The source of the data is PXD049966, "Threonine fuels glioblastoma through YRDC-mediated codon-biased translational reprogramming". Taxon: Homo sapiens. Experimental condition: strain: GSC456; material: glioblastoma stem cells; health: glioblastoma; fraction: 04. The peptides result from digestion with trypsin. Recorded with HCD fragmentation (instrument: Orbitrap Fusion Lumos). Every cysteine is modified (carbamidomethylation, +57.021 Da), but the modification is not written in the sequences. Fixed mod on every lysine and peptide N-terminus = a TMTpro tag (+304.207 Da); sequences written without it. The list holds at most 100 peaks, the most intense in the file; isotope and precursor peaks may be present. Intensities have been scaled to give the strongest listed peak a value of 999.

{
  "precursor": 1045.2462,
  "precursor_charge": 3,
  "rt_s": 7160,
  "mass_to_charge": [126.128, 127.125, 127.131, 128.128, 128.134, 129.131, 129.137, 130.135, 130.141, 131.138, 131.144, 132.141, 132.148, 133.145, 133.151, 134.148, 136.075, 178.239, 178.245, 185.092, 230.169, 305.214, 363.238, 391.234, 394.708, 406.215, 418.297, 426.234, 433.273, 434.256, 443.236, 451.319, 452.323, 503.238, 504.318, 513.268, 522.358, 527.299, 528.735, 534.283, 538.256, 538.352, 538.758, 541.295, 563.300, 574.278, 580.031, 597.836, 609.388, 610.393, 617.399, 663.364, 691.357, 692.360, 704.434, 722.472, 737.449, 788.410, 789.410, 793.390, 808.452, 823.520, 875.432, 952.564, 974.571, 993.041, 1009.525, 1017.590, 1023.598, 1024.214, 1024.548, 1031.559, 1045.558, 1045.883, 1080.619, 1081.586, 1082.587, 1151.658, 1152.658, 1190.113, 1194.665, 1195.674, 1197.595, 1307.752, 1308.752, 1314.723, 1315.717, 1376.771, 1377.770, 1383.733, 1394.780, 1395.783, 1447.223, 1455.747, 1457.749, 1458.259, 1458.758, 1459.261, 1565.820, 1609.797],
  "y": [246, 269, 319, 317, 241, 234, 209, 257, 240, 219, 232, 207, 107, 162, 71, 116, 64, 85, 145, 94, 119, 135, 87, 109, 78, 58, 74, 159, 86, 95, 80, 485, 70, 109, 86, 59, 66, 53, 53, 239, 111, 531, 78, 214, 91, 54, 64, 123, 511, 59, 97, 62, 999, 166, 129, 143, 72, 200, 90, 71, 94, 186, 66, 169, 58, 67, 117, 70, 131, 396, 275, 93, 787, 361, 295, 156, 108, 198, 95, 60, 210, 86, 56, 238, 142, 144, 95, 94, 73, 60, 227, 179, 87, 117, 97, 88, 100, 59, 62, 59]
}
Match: EEQPPPVLLSPSLQYAGAETLASK [very high]
Elemental formula: C129[13C]14H231N29[15N]4O44; Species: Homo sapiens; Order taken from the database: P5-V7, P11-Q14
Matched peaks: y1 = 451.319, y2 = 538.352, y3 = 609.388, y4 = 722.472, y5 = 823.520, y6 = 952.564, y7 = 1023.598, y8 = 1080.619, y9 = 1151.658, y10 = 1314.723, b1 = 434.256, b2 = 563.300, b3 = 691.357, b4 = 788.410, b7 = 1081.586, b8 = 1194.665, b9 = 1307.752, b10 = 1394.780, b10-18 = 1376.771, a3 = 663.364, internal SP = 185.092, internal PPPV = 391.234, internal PSLQ = 426.234, internal PPPVL = 504.318, internal PPPVLL = 617.399, imm. Y = 136.075, whole tag = 305.214, reporter ion = 126.128, reporter ion = 127.125, reporter ion = 127.131, reporter ion = 128.128, reporter ion = 128.134, reporter ion = 129.131, reporter ion = 129.137, reporter ion = 130.135, reporter ion = 130.141, reporter ion = 131.138, reporter ion = 131.144, reporter ion = 132.141, reporter ion = 132.148, reporter ion = 133.145, reporter ion = 133.151, reporter ion = 134.148, y1 iso1 = 452.323, y3 iso1 = 610.393, b3 iso1 = 692.360, b4 iso1 = 789.410, b7 iso1 = 1082.587, y9 iso1 = 1152.658, b8 iso1 = 1195.674, b9 iso1 = 1308.752, y10 iso1 = 1315.717, b10-18 iso1 = 1377.770, b10 iso1 = 1395.783